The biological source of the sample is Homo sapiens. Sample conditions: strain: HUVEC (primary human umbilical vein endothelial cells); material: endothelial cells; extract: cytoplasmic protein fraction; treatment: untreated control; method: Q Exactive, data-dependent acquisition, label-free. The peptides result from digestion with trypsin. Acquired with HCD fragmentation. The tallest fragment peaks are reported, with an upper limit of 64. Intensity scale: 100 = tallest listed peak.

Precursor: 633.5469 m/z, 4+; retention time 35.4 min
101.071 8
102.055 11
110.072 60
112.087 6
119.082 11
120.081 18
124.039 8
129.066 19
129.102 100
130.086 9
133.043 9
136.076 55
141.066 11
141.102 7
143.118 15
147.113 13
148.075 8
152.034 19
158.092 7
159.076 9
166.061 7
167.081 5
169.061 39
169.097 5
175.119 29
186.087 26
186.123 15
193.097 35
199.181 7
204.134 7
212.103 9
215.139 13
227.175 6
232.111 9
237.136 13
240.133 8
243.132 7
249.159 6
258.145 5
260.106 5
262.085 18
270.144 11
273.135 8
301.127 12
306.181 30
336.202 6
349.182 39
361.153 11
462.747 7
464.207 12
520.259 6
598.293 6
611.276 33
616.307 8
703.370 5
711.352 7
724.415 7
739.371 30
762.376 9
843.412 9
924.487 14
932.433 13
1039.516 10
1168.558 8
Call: GQTC(cam)VVHYTGM(ox)LEDGKKFDSSR [90%]
Elemental formula: C106H167N31O37S2 | Monoisotopic mass: 2530.1581 Da | Error: +0.2 ppm | Share of listed intensity explained: 58% | Cleavages seen: 9 of 21 | Species: Homo sapiens | Stretches of unproven order: G1-Q2, T3-L12, G15-K16
Peak assignments: 175.119: y1, 349.182: y3, 464.207: y4, 611.276: y5, 739.371: y6, 924.487: y8, 462.747: y8²⁺, 1039.516: y9, 520.259: y9²⁺, 1168.558: y10, 186.087: b2, 169.061: b2-NH3, 158.092: a2, 141.066: int(TG-H2O), 159.076: int(TG), 186.123: int(GK), 215.139: int(LE-CO), 232.111: int(C(cam)V-CO), 237.136: int(VH), 243.132: int(LE), 260.106: int(C(cam)V), 262.085: int(TC(cam)), 273.135: int(HY-CO), 301.127: int(HY), 336.202: int(VVH), 361.153: int(TC(cam)V), 101.071: Q immonium, 102.055: E immonium, 110.072: H immonium, 112.087: R-NH3 immonium, 120.081: F immonium, 133.043: C(cam) immonium, 136.076: Y immonium